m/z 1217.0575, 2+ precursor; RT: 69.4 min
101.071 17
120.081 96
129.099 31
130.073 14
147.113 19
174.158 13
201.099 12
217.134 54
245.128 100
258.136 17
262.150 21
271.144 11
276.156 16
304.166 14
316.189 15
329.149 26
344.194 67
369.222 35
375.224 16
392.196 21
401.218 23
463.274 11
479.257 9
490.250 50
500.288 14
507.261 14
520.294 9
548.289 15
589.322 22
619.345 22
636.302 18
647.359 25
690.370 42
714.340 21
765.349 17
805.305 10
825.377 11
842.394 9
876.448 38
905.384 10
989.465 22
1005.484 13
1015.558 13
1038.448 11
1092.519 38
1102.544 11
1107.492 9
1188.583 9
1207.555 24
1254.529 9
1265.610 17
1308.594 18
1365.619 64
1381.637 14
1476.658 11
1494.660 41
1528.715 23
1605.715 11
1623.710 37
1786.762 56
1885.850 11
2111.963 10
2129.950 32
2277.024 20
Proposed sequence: GVFPFVYEEGTDSEWTVDVEK
Probability correct: 99%
Modifications: none | Error: -2.3 ppm | Bond coverage: 19 of 20 | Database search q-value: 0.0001 | Neutral mass: 2432.100 Da
Marked peaks:
- y1, 147.113
- y2, 276.156
- y3, 375.224
- y4, 490.250
- y5, 589.322
- y6, 690.370
- y7, 876.448
- y8, 1005.484
- y9, 1092.519
- y10, 1207.555
- y11, 1308.594
- y12, 1365.619
- y13, 1494.660
- y14, 1623.710
- y15, 1786.762
- y16, 1885.850
- y18, 2129.950
- y19, 2277.024
- b3, 304.166
- b4, 401.218
- b5, 548.289
- b6, 647.359
- y13-18, 1476.658
- y14-18, 1605.715
- y18-18, 2111.963
- a5, 520.294
- int(FP-28), 217.134
- int(FP), 245.128
- int(FPF), 392.196
- int(PFVY), 507.261
- int(PFVYE), 636.302
- int(PFVYEE), 765.349
- immonium F, 120.081

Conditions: Digestion was done with trypsin.